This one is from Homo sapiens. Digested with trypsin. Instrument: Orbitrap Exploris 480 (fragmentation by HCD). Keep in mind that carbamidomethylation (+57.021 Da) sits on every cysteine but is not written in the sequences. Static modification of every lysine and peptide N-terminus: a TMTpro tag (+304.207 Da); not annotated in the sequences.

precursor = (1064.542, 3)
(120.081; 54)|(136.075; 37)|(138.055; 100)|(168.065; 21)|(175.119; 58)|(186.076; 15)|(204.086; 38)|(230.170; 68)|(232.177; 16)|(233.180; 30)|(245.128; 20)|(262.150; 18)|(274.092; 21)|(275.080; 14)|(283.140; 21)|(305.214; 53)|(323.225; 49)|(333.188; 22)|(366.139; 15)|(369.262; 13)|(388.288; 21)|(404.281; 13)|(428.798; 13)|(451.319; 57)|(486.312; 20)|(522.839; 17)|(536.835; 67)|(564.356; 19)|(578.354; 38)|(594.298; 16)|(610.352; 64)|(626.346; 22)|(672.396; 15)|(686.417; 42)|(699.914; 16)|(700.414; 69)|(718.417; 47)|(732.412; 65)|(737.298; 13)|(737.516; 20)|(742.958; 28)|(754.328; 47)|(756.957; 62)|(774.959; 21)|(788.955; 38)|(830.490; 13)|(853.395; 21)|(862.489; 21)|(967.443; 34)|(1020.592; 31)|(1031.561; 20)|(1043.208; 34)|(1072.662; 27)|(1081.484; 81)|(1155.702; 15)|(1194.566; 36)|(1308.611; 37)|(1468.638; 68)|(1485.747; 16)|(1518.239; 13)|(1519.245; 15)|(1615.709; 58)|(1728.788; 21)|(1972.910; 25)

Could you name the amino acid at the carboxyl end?
R (arginine).

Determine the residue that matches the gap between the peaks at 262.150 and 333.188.
The residue mass of alanine (A) is 71.037, which matches the gap of 71.038.

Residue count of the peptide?
It has 21 residues.

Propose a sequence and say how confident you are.
KFSTM[Oxidation]PFLFCNINNVCNFASR
ID confidence: 99%
Lower-ranked matches: none found

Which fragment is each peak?
| m/z | ion |
|---|---|
| 120.08 | immonium F |
| 175.12 | y1 |
| 245.13 | int. PF |
| 262.15 | y2 |
| 275.08 | int. CN |
| 305.21 | whole tag |
| 333.19 | y3 |
| 369.26 | b1^2 |
| 486.31 | b3^2 |
| 536.84 | b4^2 |
| 594.30 | y5 |
| 610.35 | b5^2 |
| 732.41 | b7^2 |
| 737.30 | y6-NH3 |
| 737.52 | b1 |
| 754.33 | y6 |
| 788.96 | b8^2 |
| 853.40 | y7 |
| 862.49 | b9^2 |
| 967.44 | y8 |
| 1043.21 | precursor-CH4SO^3 |
| 1072.66 | b4 |
| 1081.48 | y9 |
| 1155.70 | b5-CH4SO |
| 1194.57 | y10 |
| 1308.61 | y11 |
| 1468.64 | y12 |
| 1615.71 | y13 |
| 1728.79 | y14 |
| 1972.91 | y16 |

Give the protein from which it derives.
Collagen alpha-1(IV) chain (COL4A1, P02462), residues 1496 to 1516.

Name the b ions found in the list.
b1, b3, b4, b5, b7, b8 and b9.

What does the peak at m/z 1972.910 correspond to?
Assignment for m/z 1972.910: y16, i.e. the last 16 residues (PFLFCNINNVCNFASR), charge 1+.